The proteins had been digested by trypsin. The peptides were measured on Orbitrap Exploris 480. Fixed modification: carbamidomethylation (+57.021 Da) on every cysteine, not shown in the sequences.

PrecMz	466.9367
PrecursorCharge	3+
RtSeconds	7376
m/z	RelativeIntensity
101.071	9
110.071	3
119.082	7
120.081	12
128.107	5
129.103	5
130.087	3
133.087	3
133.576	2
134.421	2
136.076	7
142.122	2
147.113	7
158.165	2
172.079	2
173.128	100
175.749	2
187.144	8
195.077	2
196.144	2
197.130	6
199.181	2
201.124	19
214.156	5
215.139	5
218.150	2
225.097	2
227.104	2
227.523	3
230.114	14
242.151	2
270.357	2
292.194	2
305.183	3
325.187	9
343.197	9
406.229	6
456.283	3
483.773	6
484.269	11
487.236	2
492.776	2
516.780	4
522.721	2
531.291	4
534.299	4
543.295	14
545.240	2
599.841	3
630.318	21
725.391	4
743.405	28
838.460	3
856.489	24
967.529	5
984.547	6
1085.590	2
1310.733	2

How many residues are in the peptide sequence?
The peptide is 13 residues long.

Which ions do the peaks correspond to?
mz,ion
101.071,imm. Q
110.071,imm. H
129.103,y1-H2O
130.087,y1-NH3
147.113,y1
173.128,a2
187.144,int(LT-CO)
197.130,int(LT-H2O)
201.124,b2
214.156,int(QI-CO)
215.139,int(LT)
218.150,y2
225.097,int(SH)
230.114,int(TQ)
242.151,int(QI)
305.183,y3
325.187,int(LTQ-H2O)
343.197,int(LTQ)
406.229,y4
456.283,int(ILTQ)
483.773,y9-H2O²⁺
484.269,y9-NH3²⁺
492.776,y9²⁺
534.299,y10-H2O²⁺
543.295,y5
599.841,y11²⁺
630.318,y6
725.391,y7-H2O
743.405,y7
856.489,y8
967.529,y9-NH3
984.547,y9
1085.590,y10

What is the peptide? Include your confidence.
SILTQILSHTSAK (secure)

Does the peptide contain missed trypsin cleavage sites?
None were missed.

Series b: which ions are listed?
b2.